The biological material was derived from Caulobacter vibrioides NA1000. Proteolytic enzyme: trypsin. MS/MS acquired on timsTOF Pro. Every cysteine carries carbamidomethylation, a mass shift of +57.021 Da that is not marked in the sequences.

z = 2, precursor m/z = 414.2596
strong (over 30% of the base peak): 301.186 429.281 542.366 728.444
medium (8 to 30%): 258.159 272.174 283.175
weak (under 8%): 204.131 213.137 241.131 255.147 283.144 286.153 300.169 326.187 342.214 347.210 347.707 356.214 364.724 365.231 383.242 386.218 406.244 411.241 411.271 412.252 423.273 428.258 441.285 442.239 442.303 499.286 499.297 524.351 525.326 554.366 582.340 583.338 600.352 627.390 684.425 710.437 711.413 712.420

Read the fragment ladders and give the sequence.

Precursor (2+) at m/z 414.2596: neutral mass 826.505 Da.

y ions, from the C-terminus, starting at water plus a proton (19.018):
y2 204.131: +185.113 = maybe G + K; order not shown
y3 301.186: +97.055 = P
y4 429.281: +128.095 = K
y5 542.366: +113.085 = L/I
y6 728.444: +186.078 = W
From the last y ion to the whole peptide (MH+): 99.07 = V

Partial sequence: VWLKP<gap 185.113>. Mass does not tell L from I, so L stands for either.

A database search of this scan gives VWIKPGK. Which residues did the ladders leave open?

The gap of 185.113 is GK, calculated 185.116.
Calculated mass 826.507 Da; observed 826.505 Da.

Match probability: 0.99
Identified fragments: 204.131 -> y2, 258.159 -> a2, 272.174 -> WI-CO internal, 283.175 -> y3-H2O, 286.153 -> b2, 300.169 -> WI internal, 301.186 -> y3, 356.214 -> y6-NH3++, 364.724 -> y6++, 411.271 -> y4-H2O, 412.252 -> y4-NH3, 429.281 -> y4, 542.366 -> y5, 711.413 -> y6-NH3, 728.444 -> y6